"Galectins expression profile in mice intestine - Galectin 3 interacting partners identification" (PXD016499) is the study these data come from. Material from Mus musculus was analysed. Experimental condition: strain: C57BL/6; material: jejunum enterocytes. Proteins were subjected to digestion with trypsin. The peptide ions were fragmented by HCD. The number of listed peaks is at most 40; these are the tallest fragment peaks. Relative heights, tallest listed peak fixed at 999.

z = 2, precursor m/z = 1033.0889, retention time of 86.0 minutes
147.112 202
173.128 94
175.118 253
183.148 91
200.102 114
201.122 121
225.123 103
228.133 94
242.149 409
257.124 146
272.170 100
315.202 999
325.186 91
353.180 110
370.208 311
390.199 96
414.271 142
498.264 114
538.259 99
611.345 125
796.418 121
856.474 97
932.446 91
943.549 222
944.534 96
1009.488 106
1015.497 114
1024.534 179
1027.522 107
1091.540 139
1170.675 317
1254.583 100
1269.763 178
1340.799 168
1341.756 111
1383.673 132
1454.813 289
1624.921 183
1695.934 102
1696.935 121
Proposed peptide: LQQAGLNAVNISLDTLVPAK 99%
Formula: C91H157N25O29
Monoisotopic mass: 2064.1579 Da
Mass error: +2.6 ppm
Intensity explained: 64%
Bond coverage: 11 of 19
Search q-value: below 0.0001
Peak annotations: y_1+ (147.112) | internal QA (200.102) | y_2-NH3+ (201.122) | b_2-NH3+ (225.123) | internal LN (228.133) | b_2+ (242.149) | internal QQ (257.124) | y_3+ (315.202) | b_3-NH3+ (353.180) | b_3+ (370.208) | y_4+ (414.271) | b_5+ (498.264) | b_6+ (611.345) | b_8+ (796.418) | y_9+ (943.549) | y_11+ (1170.675) | y_14+ (1454.813) | y_16+ (1624.921) | y_17+ (1695.934) | y_17+ isotope (1696.935)